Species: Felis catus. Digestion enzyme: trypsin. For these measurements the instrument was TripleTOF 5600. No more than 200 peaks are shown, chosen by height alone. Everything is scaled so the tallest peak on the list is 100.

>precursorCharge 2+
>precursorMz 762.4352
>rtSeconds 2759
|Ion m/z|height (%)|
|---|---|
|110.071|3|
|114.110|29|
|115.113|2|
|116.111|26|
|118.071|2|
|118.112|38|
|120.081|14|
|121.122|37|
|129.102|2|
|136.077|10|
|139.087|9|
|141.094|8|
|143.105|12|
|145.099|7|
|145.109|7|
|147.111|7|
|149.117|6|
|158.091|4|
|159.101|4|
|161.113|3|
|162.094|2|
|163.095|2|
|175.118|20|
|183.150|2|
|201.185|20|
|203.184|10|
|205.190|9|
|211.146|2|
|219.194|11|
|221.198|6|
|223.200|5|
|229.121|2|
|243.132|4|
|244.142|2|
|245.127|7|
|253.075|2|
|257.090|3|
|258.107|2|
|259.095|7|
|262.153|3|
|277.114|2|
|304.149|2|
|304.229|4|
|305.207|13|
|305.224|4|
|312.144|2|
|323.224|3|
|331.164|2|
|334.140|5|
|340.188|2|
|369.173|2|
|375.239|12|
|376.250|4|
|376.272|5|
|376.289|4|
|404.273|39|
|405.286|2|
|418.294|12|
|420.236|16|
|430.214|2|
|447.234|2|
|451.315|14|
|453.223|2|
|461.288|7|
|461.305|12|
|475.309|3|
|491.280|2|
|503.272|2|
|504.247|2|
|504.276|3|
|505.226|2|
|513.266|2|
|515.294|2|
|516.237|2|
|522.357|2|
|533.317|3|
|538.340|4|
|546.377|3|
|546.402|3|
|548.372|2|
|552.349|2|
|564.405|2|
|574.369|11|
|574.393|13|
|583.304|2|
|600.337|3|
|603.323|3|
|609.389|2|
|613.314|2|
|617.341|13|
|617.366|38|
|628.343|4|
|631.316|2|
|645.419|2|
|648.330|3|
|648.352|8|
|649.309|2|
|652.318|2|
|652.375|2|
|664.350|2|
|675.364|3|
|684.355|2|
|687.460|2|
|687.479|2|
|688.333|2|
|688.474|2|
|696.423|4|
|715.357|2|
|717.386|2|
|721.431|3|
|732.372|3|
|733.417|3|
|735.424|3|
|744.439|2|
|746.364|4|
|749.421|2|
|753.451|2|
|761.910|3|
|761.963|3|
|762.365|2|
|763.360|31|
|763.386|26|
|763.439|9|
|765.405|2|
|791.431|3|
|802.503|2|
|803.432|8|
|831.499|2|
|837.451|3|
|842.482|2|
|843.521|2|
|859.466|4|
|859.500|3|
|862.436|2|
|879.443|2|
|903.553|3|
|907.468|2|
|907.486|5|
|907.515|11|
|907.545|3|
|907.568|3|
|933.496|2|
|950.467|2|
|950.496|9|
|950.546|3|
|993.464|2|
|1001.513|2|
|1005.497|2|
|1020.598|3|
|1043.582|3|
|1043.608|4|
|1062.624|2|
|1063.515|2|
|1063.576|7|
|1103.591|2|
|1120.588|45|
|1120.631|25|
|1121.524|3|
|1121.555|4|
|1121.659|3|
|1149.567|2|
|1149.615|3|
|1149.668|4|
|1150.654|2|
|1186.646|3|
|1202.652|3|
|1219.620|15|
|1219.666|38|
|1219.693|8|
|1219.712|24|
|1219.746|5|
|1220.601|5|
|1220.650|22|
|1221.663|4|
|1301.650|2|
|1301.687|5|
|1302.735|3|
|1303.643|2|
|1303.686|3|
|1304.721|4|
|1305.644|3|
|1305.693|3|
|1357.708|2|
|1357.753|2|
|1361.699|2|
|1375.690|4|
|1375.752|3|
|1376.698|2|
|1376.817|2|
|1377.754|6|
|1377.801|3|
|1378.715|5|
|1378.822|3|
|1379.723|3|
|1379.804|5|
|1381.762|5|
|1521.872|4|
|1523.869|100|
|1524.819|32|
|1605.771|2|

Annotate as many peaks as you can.
| m/z | ion |
|---|---|
| 175.118 | y1 +R |
| 262.153 | y2 +S |
| 375.239 | y3 +I |
| 504.276 | y4 +E |
| 617.366 | y5 +I |
| 803.432 | y7 +AD |
| 950.496 | y8 +F |
| 1063.576 | y9 +L |
| 1120.588 | y10 +G |
| 404.273 | b1 +[+304.2054]-V |
| 461.305 | b2 +G |
| 574.393 | b3 +L |
| 907.515 | b6 +FAD |
| 1020.598 | b7 +I |
| 1149.668 | b8 +E |
| 158.091 | y1-NH3 |
| 244.142 | y2-H2O |
| 245.127 | y2-NH3 |
| 600.337 | y5-NH3 |
| 715.357 | y6-NH3 |
| 1103.591 | y10-NH3 |
| 376.289 | a1 |
| 546.402 | a3 |
| 1121.659 | a8 |
| 753.451 | precursor-H2O++ |
| 1523.869 | precursor |
| 334.140 | internal FAD |
| 114.110 | reporter |
| 115.113 | reporter |
| 116.111 | reporter |
| 118.112 | reporter |
| 121.122 | reporter |

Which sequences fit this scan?
[+304.2054]-VGLFADIEISR
Probability correct: 0.99